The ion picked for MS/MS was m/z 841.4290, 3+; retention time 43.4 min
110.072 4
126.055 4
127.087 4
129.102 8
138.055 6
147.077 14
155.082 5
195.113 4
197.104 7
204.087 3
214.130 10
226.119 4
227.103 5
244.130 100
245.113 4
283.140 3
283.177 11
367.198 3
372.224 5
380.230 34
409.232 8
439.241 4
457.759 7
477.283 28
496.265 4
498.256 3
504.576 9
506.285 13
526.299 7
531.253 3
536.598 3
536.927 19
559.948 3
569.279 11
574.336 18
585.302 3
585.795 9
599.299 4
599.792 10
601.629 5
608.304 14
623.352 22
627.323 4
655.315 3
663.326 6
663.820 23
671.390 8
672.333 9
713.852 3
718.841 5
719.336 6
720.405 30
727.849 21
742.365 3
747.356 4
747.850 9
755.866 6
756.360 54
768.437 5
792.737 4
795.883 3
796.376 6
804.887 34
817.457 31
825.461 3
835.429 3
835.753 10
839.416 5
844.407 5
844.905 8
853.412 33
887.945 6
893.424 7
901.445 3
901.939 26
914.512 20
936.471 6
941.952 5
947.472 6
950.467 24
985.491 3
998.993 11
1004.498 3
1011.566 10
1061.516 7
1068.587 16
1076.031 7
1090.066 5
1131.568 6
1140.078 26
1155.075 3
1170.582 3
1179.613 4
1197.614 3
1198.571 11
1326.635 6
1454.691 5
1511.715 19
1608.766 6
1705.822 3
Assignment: GRPQGPPQQ(deam)GGHQQGPPPPPPGKPQ (prob. 50%); else GRPQGPPQ(deam)QGGHQQGPPPPPPGKPQ (prob. 50%)
From protein: Salivary acidic proline-rich phosphoprotein 1/2 (PRH1, P02810)
Measured neutral mass: 2521.265 Da
Fragment annotation (best match): 110.072 imm H, 127.087 internal-GP-CO, 147.077 y1+, 155.082 internal-GP, 195.113 internal-PP, 197.104 b2-NH3+, 214.130 b2+, 226.119 y2-H2O+, 227.103 y2-NH3+, 244.130 y2+, 283.140 internal-PQG, 283.177 internal-PGK, 372.224 y3+, 380.230 internal-PPGK, 409.232 y8++, 439.241 b4+, 457.759 y9++, 477.283 internal-PPPGK, 496.265 b5+, 506.285 y10++, 526.299 y5+, 574.336 internal-PPPPGK, 599.792 b12++, 623.352 y6+, 663.820 b13++, 718.841 b14-H2O++, 719.336 b14-NH3++, 720.405 y7+, 727.849 b14++, 747.356 b15-H2O++, 747.850 b15-NH3++, 756.360 b15++, 795.883 b16-H2O++, 796.376 b16-NH3++, 804.887 b16++, 817.457 y8+, 835.429 parent-H2O+++, 835.753 parent-NH3+++, 844.407 b17-H2O++, 844.905 b17-NH3++, 853.412 b17++, 893.424 b18-NH3++, 901.939 b18++, 914.512 y9+, 941.952 b19-NH3++, 947.472 b9+, 950.467 b19++, 998.993 b20++, 1004.498 b10+, 1011.566 y10+, 1061.516 b11+, 1068.587 y11+, 1076.031 b22++, 1131.568 b23-NH3++, 1140.078 b23++, 1155.075 y23++, 1170.582 a12+, 1179.613 y12-NH3+, 1198.571 b12+, 1326.635 b13+, 1454.691 b14+, 1511.715 b15+, 1608.766 b16+, 1705.822 b17+

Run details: This sample is of Homo sapiens origin. Conditions of this sample: material: stimulated saliva; extract: LysC and trypsin digest; method: nano-LC C18 reversed phase, Q Exactive HF, top12 DDA HCD. The peptide ions were fragmented by HCD.